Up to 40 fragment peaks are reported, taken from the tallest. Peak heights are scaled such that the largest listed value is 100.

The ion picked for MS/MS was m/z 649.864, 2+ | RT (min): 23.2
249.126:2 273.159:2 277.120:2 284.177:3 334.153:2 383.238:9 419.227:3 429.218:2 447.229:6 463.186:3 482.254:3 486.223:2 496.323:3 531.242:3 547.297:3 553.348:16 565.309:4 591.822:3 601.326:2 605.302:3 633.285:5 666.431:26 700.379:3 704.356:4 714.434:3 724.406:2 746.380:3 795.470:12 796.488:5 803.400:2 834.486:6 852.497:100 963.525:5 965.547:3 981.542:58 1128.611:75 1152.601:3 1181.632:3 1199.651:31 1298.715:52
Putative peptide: VAFEGEIGIVHK - secure, 99%
Calculated monoisotopic mass: 1297.7030 Da | Share of listed intensity explained: 90% | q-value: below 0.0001 | Observed mass: 1297.713 Da | Order not shown by the fragments: none
What each peak is: y8 = 852.50; y10 = 1128.61; y9 = 981.54; precursor = 1298.72; y11 = 1199.65; y6 = 666.43; y5 = 553.35; y7 = 795.47; y3 = 383.24; y8-H2O = 834.49; b4 = 447.23; b6 = 633.29; y9-H2O = 963.53; b7 = 746.38; y4 = 496.32; y11-NH3²⁺ = 591.82; y11-H2O = 1181.63; internal FEGE = 463.19; b11 = 1152.60; y2 = 284.18; b4-H2O = 429.22; internal FE-CO = 249.13; internal FE = 277.12; b8 = 803.40

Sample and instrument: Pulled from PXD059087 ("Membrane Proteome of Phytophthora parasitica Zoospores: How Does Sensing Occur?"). Sample origin: Phytophthora nicotianae. Sample details: material: zoospore flagella membrane fraction; time: zoospore stage; medium: V8 liquid medium, then 2% water agar for 7 days, zoospores released in water; extract: membrane-enriched (Mem-PER), SDS-PAGE gel band in-gel tryptic digest. Digest: trypsin. Instrument | timsTOF Pro.